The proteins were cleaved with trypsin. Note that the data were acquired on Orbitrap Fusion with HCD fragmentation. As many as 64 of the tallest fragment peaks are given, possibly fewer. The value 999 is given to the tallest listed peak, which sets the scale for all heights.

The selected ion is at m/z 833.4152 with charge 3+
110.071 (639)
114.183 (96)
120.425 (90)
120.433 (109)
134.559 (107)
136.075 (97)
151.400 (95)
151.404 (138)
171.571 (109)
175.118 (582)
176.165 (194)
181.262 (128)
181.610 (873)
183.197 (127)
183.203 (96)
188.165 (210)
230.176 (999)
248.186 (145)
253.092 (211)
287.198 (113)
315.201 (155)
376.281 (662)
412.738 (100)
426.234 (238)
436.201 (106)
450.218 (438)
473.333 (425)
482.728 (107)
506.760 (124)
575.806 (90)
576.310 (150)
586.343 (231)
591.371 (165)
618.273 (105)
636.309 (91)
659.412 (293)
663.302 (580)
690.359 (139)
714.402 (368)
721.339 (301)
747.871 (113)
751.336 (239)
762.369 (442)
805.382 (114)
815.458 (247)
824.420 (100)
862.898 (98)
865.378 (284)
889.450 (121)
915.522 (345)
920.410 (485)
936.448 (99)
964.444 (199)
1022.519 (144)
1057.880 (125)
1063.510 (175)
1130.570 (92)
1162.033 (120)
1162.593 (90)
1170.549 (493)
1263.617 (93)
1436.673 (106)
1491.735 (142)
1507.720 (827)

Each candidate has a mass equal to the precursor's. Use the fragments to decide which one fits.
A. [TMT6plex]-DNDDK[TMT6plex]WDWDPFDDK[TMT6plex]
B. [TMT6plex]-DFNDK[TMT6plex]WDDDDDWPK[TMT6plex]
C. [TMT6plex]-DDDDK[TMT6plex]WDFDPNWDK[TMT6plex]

B: [TMT6plex]-DFNDK[TMT6plex]WDDDDDWPK[TMT6plex]. The b and y ions that match come to 1 for A, 9 for B and 1 for C.

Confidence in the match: 0.99
Fragment matches: 376.281 -> y1; 473.333 -> y2; 659.412 -> y3; 690.359 -> b7²⁺; 721.339 -> b4; 747.871 -> b8²⁺; 805.382 -> b9²⁺; 862.898 -> b10²⁺; 920.410 -> b11²⁺